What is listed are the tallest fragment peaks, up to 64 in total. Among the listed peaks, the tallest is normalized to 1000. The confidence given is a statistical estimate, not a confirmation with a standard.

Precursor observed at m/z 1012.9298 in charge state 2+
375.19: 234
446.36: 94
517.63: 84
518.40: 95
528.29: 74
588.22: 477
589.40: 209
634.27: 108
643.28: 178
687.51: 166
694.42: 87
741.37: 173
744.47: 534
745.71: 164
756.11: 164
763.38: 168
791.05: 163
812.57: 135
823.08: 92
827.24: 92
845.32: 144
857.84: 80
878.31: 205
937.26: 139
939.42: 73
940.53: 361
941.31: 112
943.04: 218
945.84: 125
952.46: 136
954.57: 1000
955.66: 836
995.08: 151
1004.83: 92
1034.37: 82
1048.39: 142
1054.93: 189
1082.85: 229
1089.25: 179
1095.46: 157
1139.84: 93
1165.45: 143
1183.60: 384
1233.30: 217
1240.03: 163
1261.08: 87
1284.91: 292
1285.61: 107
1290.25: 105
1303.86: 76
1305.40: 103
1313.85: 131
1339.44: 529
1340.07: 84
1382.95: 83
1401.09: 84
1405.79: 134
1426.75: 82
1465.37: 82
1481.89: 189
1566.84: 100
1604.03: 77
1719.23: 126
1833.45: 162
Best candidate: GDGGDGS[+79.9663]DSDQPIGVAAASLR (about even, 55%); else GDGGDGSDS[+79.9663]DQPIGVAAASLR (about even, 40%)
Too few site-determining ions to place the modification firmly.
Observed mass: 2023.845 Da
Ions assigned, assuming the first: 954.57 = y_10 | 744.47 = y_8 | 1339.44 = b_15-H3PO4 | 588.22 = y_6 | 1183.60 = b_13-H3PO4 | 1284.91 = y_13 | 375.19 = y_3 | 1082.85 = y_11 | 589.40 = y_6 isotope | 643.28 = b_8-H3PO4 | 741.37 = b_8 | 763.38 = y_16-H3PO4++ | 687.51 = y_7 | 845.32 = b_10-H3PO4 | 812.57 = y_16++ | 1566.84 = y_15 | 446.36 = y_4 | 528.29 = b_7-H3PO4

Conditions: The sample: organism: Chlamydomonas reinhardtii; material: cells; medium: photoautotrophic, nitrogen-deficient, air with 5% CO2. Cleavage enzyme: trypsin. The data come from LTQ Orbitrap. Fragment masses are of low resolution, good to about 0.5 m/z.